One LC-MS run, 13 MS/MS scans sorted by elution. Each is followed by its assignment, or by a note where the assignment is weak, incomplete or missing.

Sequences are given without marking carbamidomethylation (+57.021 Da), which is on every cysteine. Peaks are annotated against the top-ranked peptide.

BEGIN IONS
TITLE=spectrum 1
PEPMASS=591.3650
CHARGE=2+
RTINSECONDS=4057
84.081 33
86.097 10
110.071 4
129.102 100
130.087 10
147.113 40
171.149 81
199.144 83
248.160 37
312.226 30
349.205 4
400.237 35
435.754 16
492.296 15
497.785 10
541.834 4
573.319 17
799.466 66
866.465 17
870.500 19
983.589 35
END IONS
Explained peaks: immonium K-17 at 84.081, immonium L/I at 86.097, y1-18 at 129.102, y1-17 at 130.087, y1 at 147.113, a2 at 171.149, b2 at 199.144, b3 at 312.226, y7(2+) at 400.237, y8(2+) at 435.754, y9(2+) at 492.296, y10(2+) at 541.834, y7 at 799.466, y8 at 870.500, y9 at 983.589
What it could be:
- VVLAPNKEALK, 0.99
Modifications: none | Calculated mass: 1180.7180 Da | Precursor error: -2.1 ppm | Bonds covered: 5 of 10 | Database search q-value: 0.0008 | Measured neutral mass: 1180.715 Da

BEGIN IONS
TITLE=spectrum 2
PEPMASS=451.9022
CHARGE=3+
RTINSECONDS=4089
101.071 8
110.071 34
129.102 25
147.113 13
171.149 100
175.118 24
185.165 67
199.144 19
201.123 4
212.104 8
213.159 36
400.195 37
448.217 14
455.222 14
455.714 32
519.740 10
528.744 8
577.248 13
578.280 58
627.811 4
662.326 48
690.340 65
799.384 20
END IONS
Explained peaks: immonium Q at 101.071, immonium H at 110.071, a2 at 171.149, y1 at 175.118, b2 at 199.144, y7(2+) at 400.195, y8-18(2+) at 455.222, y8-17(2+) at 455.714, y9-18(2+) at 519.740, y9(2+) at 528.744, y10(2+) at 578.280, y11(2+) at 627.811, y6 at 662.326, y7 at 799.384
What it could be:
- VVVEQHGGEFPR, 0.99
Modifications: none | Calculated mass: 1352.6837 Da | Precursor error: +0.8 ppm | Bonds covered: 6 of 11 | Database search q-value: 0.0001 | Measured neutral mass: 1352.685 Da

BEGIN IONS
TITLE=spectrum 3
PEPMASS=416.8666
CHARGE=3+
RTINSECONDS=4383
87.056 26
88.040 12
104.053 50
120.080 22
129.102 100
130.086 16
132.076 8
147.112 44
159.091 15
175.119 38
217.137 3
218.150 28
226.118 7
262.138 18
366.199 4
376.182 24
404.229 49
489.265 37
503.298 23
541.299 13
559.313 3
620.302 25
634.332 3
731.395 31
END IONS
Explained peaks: a1 at 87.056, immonium D at 88.040, immonium M at 104.053, y1-18 at 129.102, y1-17 at 130.086, y1 at 147.112, immonium W at 159.091, y2 at 218.150, y6(2+) at 366.199, y3 at 404.229, y4 at 503.298, y5 at 634.332, y6 at 731.395
What it could be:
- NCDKPMVWAK, 0.99
Modifications: only the fixed ones | Calculated mass: 1247.5791 Da | Precursor error: -0.9 ppm | Bonds covered: 6 of 9 | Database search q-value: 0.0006 | Measured neutral mass: 1247.578 Da

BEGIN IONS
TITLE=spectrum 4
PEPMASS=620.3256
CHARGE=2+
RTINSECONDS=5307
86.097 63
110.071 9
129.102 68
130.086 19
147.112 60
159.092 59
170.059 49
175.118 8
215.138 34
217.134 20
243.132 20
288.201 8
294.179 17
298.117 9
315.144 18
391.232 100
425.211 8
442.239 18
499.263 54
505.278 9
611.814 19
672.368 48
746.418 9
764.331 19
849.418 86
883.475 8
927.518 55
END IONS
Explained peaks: immonium L/I at 86.097, immonium H at 110.071, y1-18 at 129.102, y1-17 at 130.086, y1 at 147.112, a2 at 215.138, b2 at 243.132, y2 at 294.179, y3 at 391.232, b7(2+) at 425.211, y7(2+) at 442.239, y8(2+) at 499.263, y4 at 505.278, parent-17(2+) at 611.814, y6 at 746.418, b7 at 849.418, y7 at 883.475
What it could be:
- LENHQLNPFK, 0.99
Modifications: none | Calculated mass: 1238.6408 Da | Precursor error: -3.3 ppm | Bonds covered: 7 of 9 | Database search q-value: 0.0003 | Measured neutral mass: 1238.637 Da

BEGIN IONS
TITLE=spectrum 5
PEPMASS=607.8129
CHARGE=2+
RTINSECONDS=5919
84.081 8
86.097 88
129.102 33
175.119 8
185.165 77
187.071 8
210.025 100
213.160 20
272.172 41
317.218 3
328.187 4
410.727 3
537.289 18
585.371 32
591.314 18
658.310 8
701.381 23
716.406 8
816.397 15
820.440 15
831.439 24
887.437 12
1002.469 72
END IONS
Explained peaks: immonium L/I at 86.097, y1 at 175.119, a2 at 185.165, internal DA at 187.071, b2 at 213.160, y2 at 272.172, b3 at 328.187, y6 at 701.381, y7 at 816.397, y8 at 887.437, y9 at 1002.469
What it could be:
- LVDADGCIVPR, 0.99
Modifications: only the fixed ones | Calculated mass: 1213.6125 Da | Precursor error: -1.0 ppm | Bonds covered: 6 of 10 | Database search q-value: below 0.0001 | Measured neutral mass: 1213.611 Da

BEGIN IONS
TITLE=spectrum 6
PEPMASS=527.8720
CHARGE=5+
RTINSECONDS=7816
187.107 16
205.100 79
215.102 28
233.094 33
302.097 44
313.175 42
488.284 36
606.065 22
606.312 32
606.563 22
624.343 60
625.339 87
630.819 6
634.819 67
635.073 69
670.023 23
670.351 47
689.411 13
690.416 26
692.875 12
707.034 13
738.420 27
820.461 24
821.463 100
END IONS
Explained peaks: a2 at 187.107, b2 at 215.102, internal DAD at 302.097, y5(2+) at 313.175, y4 at 488.284, y11(2+) at 624.343, y5 at 625.339, y18(3+) at 670.023, y18(3+) isotope at 670.351, y12(2+) at 692.875, y6 at 738.420
What it could be:
- VDADVQHATSLNHSATHLLHEALR, 0.90
Modifications: none | Calculated mass: 2634.3263 Da | Precursor error: -1.0 ppm | Bonds covered: 7 of 23 | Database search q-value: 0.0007 | Measured neutral mass: 2634.324 Da

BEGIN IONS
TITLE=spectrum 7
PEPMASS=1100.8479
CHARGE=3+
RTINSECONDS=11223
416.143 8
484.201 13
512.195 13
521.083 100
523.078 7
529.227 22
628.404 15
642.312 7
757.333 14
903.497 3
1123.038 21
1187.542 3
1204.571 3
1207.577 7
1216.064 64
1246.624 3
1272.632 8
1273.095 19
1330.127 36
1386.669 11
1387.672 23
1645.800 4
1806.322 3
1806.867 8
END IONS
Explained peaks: b4 at 416.143, b5-17 at 512.195, b5 at 529.227, y6 at 628.404, b6 at 642.312, b7 at 757.333, y9 at 903.497, y22(2+) at 1123.038, y24(2+) at 1216.064, y26(2+) at 1330.127, y27(2+) at 1386.669, y13 at 1387.672
What it could be:
- GDNELIDIGEGSNVQDGTVMHTDMGSPLTLGK, 0.85
Modifications: none | Calculated mass: 3299.5286 Da | Precursor error: -2.0 ppm | Bonds covered: 9 of 31 | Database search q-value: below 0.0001 | Measured neutral mass: 3299.522 Da

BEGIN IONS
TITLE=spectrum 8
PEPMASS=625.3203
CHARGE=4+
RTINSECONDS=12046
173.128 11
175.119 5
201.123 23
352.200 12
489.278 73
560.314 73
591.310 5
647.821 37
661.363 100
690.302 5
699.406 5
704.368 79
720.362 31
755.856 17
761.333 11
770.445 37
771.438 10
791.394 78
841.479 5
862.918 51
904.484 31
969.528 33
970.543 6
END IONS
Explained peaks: internal SL-28 at 173.128, y1 at 175.119, internal SL at 201.123, b3 at 352.200, y4 at 489.278, y5 at 560.314, b12(2+) at 647.821, y6 at 661.363, b13(2+) at 704.368, b16(2+) at 862.918
What it could be:
- TLHEVVSGERDALMADITASLNR, 0.90
Modifications: none | Calculated mass: 2497.2595 Da | Precursor error: -3.0 ppm | Bonds covered: 8 of 22 | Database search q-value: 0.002 | Measured neutral mass: 2497.252 Da
Probable co-eluting peptide: KLEQSLAAQLAELEAMK, 3+, precursor 625.01. Ions: b6 at 699.406, y6 at 720.362, b7 at 770.445, y7 at 791.394, b8 at 841.479, y8 at 904.484

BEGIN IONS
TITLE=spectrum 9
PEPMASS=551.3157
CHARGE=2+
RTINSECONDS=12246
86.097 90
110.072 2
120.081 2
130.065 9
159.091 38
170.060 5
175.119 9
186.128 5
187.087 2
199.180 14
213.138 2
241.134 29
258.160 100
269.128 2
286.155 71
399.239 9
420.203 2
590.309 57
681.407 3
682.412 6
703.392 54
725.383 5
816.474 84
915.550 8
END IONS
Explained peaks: immonium L/I at 86.097, immonium W at 159.091, y1 at 175.119, a2 at 258.160, b2 at 286.155, b3 at 399.239, y4 at 420.203, y6 at 590.309, y7 at 703.392, y8 at 816.474, y9 at 915.550
What it could be:
- WVIIGLMGGR, 0.95
Modifications: none | Calculated mass: 1100.6165 Da | Precursor error: +0.3 ppm | Bonds covered: 6 of 9 | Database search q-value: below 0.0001 | Measured neutral mass: 1100.617 Da

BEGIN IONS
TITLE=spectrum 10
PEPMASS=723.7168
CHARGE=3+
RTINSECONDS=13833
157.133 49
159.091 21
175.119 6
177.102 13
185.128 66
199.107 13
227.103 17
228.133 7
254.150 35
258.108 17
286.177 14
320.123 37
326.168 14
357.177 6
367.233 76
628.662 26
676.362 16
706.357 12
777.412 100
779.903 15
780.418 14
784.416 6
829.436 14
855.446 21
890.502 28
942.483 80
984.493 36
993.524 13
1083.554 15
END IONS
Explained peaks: a2 at 157.133, y1 at 175.119, b2 at 185.128, internal TP at 199.107, internal PE at 227.103, b3 at 286.177, internal PEV at 326.168, y16(3+) at 628.662, y13(2+) at 779.903, y6 at 784.416, b8 at 829.436, y7 at 855.446, y16(2+) at 942.483, y8 at 984.493, y9 at 1083.554
What it could be:
- ALTPEVFAEKVEAEMVHLR, 0.99
Modifications: none | Calculated mass: 2168.1300 Da | Precursor error: -0.6 ppm | Bonds covered: 9 of 18 | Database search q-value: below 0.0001 | Measured neutral mass: 2168.129 Da

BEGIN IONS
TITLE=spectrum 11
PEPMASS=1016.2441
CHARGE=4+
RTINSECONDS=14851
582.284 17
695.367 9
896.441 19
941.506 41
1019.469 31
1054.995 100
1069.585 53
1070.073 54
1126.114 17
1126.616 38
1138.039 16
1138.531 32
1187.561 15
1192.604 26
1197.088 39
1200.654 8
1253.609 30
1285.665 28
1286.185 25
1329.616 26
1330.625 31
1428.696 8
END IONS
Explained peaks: y5 at 582.284, y6 at 695.367, b16(2+) at 896.441, y8 at 941.506, b18(2+) at 1019.469, b19(2+) at 1054.995, b21-18(2+) at 1138.039, b21-18(2+) isotope at 1138.531, b22-18(2+) at 1187.561, y12 at 1329.616, y12 isotope at 1330.625, y13 at 1428.696
What it could be:
- HGHLVVDEIYHGLTYGMDAPSVLEVDDSAFVLNSFSK, 0.60
Measured neutral mass: 4060.947 Da

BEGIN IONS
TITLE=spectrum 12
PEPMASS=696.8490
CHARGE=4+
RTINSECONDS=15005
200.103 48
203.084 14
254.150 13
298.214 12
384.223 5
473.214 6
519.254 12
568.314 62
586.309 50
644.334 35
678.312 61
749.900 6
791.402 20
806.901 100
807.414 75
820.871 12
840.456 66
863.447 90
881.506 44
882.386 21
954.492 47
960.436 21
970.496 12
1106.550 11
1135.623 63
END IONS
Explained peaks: internal AQ at 200.103, b5 at 473.214, y9(2+) at 568.314, b6 at 586.309, y12(2+) at 749.900, y13(2+) at 806.901, y14(2+) at 863.447, b9 at 960.436, y16(2+) at 970.496, y9 at 1135.623
What it could be:
- AAAQMIMQDVINDFTPHIENEIKR, 0.90
Modifications: none | Calculated mass: 2783.3735 Da | Precursor error: -2.4 ppm | Bonds covered: 8 of 23 | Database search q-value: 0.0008 | Measured neutral mass: 2783.367 Da

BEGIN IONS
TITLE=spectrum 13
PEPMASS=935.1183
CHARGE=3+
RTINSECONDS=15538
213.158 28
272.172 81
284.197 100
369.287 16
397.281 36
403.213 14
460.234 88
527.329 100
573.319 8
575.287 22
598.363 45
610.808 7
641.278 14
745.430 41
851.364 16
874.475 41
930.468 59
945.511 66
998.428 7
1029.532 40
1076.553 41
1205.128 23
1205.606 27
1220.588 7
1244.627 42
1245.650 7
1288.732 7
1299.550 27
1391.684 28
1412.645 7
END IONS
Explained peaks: y2 at 272.172, internal LLG at 284.197, y3 at 403.213, y4 at 460.234, y5 at 573.319, b12-18(2+) at 641.278, b8 at 851.364, y8 at 930.468, b9 at 998.428, y9 at 1029.532, y11 at 1244.627, b12 at 1299.550, y12 at 1391.684, b13 at 1412.645
What it could be:
- MHGPEEVAFATEIFSQVEDLLGMPR, 0.90
Modifications: none | Calculated mass: 2802.3357 Da | Precursor error: -0.9 ppm | Bonds covered: 11 of 24 | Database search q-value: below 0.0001 | Measured neutral mass: 2802.333 Da

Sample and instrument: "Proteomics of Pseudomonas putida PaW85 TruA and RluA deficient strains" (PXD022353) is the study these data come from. This sample is of Pseudomonas putida KT2440 origin. Recorded for this sample: strain: PaW85 (KT2440 isogenic); material: whole cells; genotype: truA deletion; medium: M9 glucose + casamino acids; time: mid-log phase. The peptides result from digestion with trypsin. The peptides were measured on LTQ Orbitrap XL.